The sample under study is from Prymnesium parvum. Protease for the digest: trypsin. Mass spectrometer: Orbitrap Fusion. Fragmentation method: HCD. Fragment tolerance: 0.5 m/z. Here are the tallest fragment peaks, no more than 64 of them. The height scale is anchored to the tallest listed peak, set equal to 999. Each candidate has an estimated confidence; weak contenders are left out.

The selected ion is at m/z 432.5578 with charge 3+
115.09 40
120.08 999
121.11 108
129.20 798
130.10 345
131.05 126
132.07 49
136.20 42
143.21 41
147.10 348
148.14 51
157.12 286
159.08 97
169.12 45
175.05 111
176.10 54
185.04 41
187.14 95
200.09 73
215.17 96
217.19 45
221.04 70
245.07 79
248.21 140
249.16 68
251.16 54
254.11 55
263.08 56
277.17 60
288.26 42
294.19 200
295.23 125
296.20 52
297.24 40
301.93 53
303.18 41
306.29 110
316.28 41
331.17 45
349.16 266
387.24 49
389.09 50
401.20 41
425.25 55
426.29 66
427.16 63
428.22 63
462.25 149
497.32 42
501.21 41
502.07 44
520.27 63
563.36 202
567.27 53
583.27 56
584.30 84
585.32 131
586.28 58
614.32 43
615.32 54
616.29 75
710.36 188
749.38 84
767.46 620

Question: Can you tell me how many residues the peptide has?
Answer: 12 residues long.

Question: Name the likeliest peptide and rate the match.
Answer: IAKDEGVSAMFK
Confidence: confident
Close rivals: none

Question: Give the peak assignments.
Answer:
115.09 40 ?
120.08 999 Imm-F
121.11 108 ?
129.20 798 y1-H2O
130.10 345 ?
131.05 126 ?
132.07 49 ?
136.20 42 ?
143.21 41 ?
147.10 348 y1
148.14 51 ?
157.12 286 a2 or b3++
159.08 97 ?
169.12 45 ?
175.05 111 ?
176.10 54 ?
185.04 41 b2
187.14 95 ?
200.09 73 ?
215.17 96 ?
217.19 45 ?
221.04 70 ?
245.07 79 ?
248.21 140 ?
249.16 68 ?
251.16 54 ?
254.11 55 ?
263.08 56 ?
277.17 60 ?
288.26 42 ?
294.19 200 y2
295.23 125 ?
296.20 52 ?
297.24 40 ?
301.93 53 ?
303.18 41 ?
306.29 110 ?
316.28 41 ?
331.17 45 ?
349.16 266 ?
387.24 49 ?
389.09 50 ?
401.20 41 ?
425.25 55 y3
426.29 66 ?
427.16 63 ?
428.22 63 b4
462.25 149 ?
497.32 42 ?
501.21 41 ?
502.07 44 ?
520.27 63 ?
563.36 202 ?
567.27 53 ?
583.27 56 y5
584.30 84 ?
585.32 131 ?
586.28 58 ?
614.32 43 b6
615.32 54 ?
616.29 75 ?
710.36 188 ?
749.38 84 ?
767.46 620 ?

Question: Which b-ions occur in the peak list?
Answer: b2, b4 and b6.

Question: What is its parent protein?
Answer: ADP/ATP translocase (E6Y2P6), residues 326 to 337 (other genes whose proteins hold it: 1).